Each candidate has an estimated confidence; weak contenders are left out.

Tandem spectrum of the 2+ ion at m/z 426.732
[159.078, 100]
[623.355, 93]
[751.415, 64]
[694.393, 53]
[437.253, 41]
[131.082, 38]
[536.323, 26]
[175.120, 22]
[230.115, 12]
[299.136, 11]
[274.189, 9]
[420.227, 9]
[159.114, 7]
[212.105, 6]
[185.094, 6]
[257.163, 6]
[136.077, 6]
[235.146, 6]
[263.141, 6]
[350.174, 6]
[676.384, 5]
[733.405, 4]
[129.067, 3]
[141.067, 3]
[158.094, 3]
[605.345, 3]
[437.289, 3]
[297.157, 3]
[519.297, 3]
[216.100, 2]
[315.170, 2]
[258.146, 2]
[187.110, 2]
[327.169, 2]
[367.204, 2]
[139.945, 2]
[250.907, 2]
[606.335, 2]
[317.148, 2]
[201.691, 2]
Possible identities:
* TGASVYVR - 0.99
Molecular formula: C37H61N11O12; Share of listed intensity explained: 96%; Bond coverage: 7 of 7; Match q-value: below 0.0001; Precursor neutral mass: 851.449 Da; Residues the ladder does not order: none
Peaks accounted for: int. GA at 129.067 | a2 at 131.082 | immonium Y at 136.077 | b2-H2O at 141.067 | y1-NH3 at 158.094 | b2 at 159.078 | int. SV-CO at 159.114 | y1 at 175.120 | int. SV at 187.110 | b3-H2O at 212.105 | int. GAS at 216.100 | b3 at 230.115 | int. VY-CO at 235.146 | y2-NH3 at 257.163 | int. ASV at 258.146 | int. VY at 263.141 | y2 at 274.189 | b4-H2O at 299.136 | int. GASV at 315.170 | b4 at 317.148 | int. SVY at 350.174 | y7-H2O(2+) at 367.204 | y3-NH3 at 420.227 | y3 at 437.253 | y4-NH3 at 519.297 | y4 at 536.323 | y5-H2O at 605.345 | y5 at 623.355 | y6-H2O at 676.384 | y6 at 694.393 | y7-H2O at 733.405 | y7 at 751.415

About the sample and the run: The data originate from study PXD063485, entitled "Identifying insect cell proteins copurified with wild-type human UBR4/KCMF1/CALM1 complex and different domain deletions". Sampled organism(s): Trichoplusia ni. Complexes overexpressed in High Five cells, purified by HisTrap and size-exclusion chromatography; in-solution urea denaturation, DTT/IAA, digestion with trypsin, LysC or AspN (semi-specific N-terminal search); Orbitrap Exploris 480. Conditions of this sample: strain: High Five cells; material: purified recombinant human UBR4/KCMF1/CALM1 complex with copurified insect proteins; extract: HisTrap affinity and size-exclusion purification. The proteins were cleaved with trypsin. The measurements used Orbitrap Exploris 480 as the mass spectrometer and HCD for fragmentation.